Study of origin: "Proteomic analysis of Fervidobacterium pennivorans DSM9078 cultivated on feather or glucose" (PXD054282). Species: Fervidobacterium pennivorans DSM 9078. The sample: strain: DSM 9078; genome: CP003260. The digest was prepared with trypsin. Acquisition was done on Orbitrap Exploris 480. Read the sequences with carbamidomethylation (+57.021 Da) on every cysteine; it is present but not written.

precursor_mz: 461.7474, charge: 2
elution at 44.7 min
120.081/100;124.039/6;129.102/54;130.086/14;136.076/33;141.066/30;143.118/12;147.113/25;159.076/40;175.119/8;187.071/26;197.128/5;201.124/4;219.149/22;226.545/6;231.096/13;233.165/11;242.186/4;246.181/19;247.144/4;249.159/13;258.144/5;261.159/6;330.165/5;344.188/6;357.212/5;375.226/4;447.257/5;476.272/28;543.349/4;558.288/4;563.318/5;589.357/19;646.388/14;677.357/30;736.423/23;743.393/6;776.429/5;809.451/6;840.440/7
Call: GEFLTEVK 99%
Mods: none | Molecular formula: C42H67N9O14 | Matched intensity: 61% | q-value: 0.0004 | Source protein: Oligoendopeptidase, pepF/M3 family (Ferpe_1906, H9UEL2) | Protein positions: 229-236 | Order taken from the database: G1-E2
Labelled peaks: imm. F = 120.081 | y1-18 = 129.102 | y1-17 = 130.086 | y1 = 147.113 | a2 = 159.076 | b2 = 187.071 | int(TE) = 231.096 | int(FL-28) = 233.165 | y2 = 246.181 | int(FL) = 261.159 | int(TEV) = 330.165 | y3-18 = 357.212 | y3 = 375.226 | y4 = 476.272 | y5 = 589.357 | y6 = 736.423